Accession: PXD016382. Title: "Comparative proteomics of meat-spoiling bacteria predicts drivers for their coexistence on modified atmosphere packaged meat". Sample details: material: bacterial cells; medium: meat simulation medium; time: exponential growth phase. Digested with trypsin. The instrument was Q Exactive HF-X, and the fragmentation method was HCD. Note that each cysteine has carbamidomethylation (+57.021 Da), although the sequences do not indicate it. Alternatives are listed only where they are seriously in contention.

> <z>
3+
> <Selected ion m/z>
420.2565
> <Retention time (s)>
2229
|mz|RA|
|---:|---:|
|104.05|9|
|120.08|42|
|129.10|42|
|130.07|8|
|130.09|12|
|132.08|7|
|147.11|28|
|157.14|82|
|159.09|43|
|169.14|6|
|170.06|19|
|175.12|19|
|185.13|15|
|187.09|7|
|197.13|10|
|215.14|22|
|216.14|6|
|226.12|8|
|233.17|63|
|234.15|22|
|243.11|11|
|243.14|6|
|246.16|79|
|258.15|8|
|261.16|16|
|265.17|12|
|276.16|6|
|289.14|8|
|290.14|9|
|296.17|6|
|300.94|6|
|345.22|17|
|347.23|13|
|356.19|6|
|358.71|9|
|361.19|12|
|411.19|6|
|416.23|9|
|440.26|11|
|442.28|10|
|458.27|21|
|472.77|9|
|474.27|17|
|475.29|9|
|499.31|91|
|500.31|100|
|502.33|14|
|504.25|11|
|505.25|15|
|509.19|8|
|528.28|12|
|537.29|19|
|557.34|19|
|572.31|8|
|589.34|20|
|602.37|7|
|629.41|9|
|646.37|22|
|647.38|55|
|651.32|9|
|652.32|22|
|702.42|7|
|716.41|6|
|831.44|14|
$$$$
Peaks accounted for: 129.10 is y1-H2O, 130.09 is y1-NH3, 147.11 is y1, 216.14 is y2-H2O, 234.15 is y2, 347.23 is y3, 440.26 is b4-H2O, 458.27 is b4, 557.34 is b5, 572.31 is y5-NH3, 589.34 is y5, 702.42 is y6
Potential peptides:
1. TDKLVLNQISK | 0.90
Modifications: none; Elemental formula: C55H99N15O18; Theoretical neutral mass: 1257.7293 Da; Explained intensity: 17%; Backbone bonds with an ion: 6 of 10; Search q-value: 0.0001; Residues the ladder does not order: T1-L4, N7-Q8